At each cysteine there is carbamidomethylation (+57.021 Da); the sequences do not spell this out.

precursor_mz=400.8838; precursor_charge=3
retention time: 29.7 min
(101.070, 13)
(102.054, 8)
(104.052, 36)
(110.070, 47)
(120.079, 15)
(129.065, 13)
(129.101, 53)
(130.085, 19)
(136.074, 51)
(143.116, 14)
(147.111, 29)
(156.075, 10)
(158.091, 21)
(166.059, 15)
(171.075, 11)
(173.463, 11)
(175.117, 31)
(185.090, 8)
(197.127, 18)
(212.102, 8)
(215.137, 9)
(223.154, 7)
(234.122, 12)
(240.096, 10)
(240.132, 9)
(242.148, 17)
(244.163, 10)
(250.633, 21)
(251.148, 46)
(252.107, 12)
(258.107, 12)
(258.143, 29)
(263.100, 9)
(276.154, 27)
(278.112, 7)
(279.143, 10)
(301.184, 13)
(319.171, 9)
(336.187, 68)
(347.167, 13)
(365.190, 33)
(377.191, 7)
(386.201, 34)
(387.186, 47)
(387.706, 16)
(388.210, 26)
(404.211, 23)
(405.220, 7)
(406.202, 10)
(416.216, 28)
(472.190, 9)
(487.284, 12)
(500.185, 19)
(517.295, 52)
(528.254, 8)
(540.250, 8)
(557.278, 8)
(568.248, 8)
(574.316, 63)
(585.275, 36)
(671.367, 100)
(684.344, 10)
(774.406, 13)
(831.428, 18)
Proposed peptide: IHNYGVIQEK
Conf.: 0.99
Next best: nothing close
Chemical formula: C54H85N15O16
Precursor mass error: -0.3 ppm
Intensity explained: 43%
Bond coverage: 8 of 9
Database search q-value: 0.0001
Protein match: Very long-chain specific acyl-CoA dehydrogenase, mitochondrial (ROHU_036796, A0A498MKU0)
Residues: 1134-1143
Marked peaks: immonium Q 101.07, immonium E 102.05, immonium H 110.07, y1-H2O 129.10, y1-NH3 130.09, immonium Y 136.07, y1 147.11, a2 223.15, b2 251.15, y2-H2O 258.14, y2 276.15, b3 365.19, y3-H2O 386.20, y3-NH3 387.19, y3 404.21, internal-HNYG 472.19, y4 517.30, b4 528.25, a5 557.28, b5-NH3 568.25, b5 585.28, b6 684.34
Probably mixed in: MPSVSGPK [z=2] - y2 244.16, y3 301.18, y5 487.28, y6 574.32, y7 671.37

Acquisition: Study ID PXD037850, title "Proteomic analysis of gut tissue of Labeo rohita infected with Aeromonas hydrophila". Sample source (organism): Labeo rohita. The sample: material: intestine tissue; treatment: vehicle (PBS injection); time: 48 hours post infection. The enzyme used for digestion was trypsin. Fragmentation: HCD; instrument: Orbitrap Fusion.